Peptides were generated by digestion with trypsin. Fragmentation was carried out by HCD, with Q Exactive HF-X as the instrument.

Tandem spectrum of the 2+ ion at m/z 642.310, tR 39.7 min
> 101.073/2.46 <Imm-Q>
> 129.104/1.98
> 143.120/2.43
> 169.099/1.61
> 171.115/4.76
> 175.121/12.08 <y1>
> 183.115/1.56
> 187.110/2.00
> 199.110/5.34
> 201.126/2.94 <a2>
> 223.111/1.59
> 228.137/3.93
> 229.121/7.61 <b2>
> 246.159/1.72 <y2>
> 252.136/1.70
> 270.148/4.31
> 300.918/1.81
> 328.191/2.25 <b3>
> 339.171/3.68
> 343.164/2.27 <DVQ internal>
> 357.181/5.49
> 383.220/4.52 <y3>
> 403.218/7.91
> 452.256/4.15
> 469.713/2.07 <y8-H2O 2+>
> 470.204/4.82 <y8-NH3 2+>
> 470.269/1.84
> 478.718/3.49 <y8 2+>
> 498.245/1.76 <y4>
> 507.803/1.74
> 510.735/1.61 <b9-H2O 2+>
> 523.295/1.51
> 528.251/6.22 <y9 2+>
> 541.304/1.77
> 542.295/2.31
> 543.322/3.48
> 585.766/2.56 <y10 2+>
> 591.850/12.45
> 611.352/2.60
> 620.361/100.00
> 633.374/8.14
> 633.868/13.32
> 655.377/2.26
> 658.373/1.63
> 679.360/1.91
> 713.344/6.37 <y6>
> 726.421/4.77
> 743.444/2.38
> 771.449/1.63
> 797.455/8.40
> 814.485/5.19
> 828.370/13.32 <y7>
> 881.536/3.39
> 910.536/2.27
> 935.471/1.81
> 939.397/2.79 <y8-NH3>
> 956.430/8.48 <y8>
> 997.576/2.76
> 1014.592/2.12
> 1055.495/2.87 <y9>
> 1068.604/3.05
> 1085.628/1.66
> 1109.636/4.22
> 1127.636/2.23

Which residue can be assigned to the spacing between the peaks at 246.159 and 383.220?
The step is 137.061; histidine (H) has residue mass 137.059 and matches it.

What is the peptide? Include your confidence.
  LDVQDTNDHAR, near certain, 99%